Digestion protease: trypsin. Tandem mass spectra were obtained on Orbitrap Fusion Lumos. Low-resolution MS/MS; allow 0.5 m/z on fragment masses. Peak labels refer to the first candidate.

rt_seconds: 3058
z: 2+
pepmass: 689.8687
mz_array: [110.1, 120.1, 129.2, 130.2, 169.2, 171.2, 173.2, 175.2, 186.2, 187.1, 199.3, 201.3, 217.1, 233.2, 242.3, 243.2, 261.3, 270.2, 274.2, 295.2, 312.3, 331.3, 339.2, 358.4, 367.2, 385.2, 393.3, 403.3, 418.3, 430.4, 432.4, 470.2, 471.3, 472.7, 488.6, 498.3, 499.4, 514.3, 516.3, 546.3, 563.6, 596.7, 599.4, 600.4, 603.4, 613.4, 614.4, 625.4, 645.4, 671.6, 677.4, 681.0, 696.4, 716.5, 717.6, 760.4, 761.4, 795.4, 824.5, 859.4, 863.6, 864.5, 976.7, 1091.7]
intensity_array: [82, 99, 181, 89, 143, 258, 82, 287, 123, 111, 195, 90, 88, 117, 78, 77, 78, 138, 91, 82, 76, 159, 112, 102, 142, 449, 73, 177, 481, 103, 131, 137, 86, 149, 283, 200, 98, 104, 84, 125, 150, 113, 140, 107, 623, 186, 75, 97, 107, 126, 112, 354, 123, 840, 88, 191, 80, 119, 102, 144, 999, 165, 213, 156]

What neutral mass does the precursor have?
First m/z − 1.00728, then × 2: 1377.723 Da.

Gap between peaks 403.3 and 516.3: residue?
The gap equals 113.0 and corresponds to leucine or isoleucine (L/I), which has a residue mass of 113.1.

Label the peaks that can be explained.
175.2 y1+, 274.2 y2+, 331.3 y3+, 418.3 y4+, 603.4 y5+, 716.5 y6+, 863.6 y7+, 432.4 y7++, 976.7 y8+, 1091.7 y9+, 546.3 y9++, 625.4 y11++, 187.1 b2+, 403.3 b4+, 516.3 b5+, 169.2 b2-H2O+, 270.2 b3-H2O+, 385.2 b4-H2O+, 498.3 b5-H2O+, 645.4 b6-H2O+, 681.0 parent-H2O++, 120.1 imm F, 717.6 y6+ iso1, 864.5 y7+ iso1

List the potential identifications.
EGTDLFLK(+57.02)SGVR (confidence 0.90)

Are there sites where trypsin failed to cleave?
Count: 0.

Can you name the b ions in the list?
b2, b4 and b5.

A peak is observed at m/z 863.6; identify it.
Assignment for m/z 863.6: y7+, i.e. the last 7 residues (FLKSGVR), charge 1+.